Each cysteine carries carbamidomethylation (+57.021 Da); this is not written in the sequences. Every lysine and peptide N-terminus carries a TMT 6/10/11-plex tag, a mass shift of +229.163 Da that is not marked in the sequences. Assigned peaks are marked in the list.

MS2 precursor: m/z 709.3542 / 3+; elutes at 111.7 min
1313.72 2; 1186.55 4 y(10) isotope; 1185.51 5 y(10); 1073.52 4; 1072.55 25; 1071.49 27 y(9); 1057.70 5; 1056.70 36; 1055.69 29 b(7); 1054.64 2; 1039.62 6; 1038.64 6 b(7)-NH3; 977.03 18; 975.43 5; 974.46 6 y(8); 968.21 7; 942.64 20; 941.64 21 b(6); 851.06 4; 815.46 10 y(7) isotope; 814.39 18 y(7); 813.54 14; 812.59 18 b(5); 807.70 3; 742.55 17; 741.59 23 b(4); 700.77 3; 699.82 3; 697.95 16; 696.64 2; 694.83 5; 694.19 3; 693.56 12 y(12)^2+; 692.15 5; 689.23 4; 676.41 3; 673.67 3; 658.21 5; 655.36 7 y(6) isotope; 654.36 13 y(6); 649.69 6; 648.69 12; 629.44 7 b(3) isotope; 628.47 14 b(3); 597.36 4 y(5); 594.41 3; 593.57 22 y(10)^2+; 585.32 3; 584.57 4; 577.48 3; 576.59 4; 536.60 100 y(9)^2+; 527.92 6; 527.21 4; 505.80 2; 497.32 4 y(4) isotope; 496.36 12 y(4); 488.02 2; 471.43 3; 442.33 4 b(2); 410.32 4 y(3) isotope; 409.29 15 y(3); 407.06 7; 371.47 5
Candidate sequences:
- VLWLAENPCCGTSPHR - almost certain
Modifications: only the fixed ones
Theoretical neutral mass: 2125.0400 Da
Error: +0.4 ppm
Share of listed intensity explained: 57%
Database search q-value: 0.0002
Protein: Cilia- and flagella-associated protein 410 (CFAP410, O43822)
Order not fixed by the main ion series: V1-L2, P14-R16

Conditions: The specimen is from Homo sapiens. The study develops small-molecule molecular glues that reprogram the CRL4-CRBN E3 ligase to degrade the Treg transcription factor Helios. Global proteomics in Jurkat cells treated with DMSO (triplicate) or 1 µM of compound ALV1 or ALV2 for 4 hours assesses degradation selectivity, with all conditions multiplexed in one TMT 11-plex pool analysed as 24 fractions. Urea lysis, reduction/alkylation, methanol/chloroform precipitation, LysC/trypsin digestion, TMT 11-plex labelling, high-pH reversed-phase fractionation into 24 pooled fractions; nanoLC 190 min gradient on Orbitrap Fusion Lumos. Experimental condition: run type: fraction series; strain: Jurkat; material: cells; health: T-cell acute lymphoblastic leukemia cell line; time: 4 hours; tmt channels: vehicle (DMSO) x3, ALV1 1 µM, ALV2 1 µM; fraction: 24. Proteins were proteolysed with trypsin. MS2 spectra: CID, acquired on Orbitrap Fusion Lumos. The fragment scans are low resolution (about ±0.5 m/z).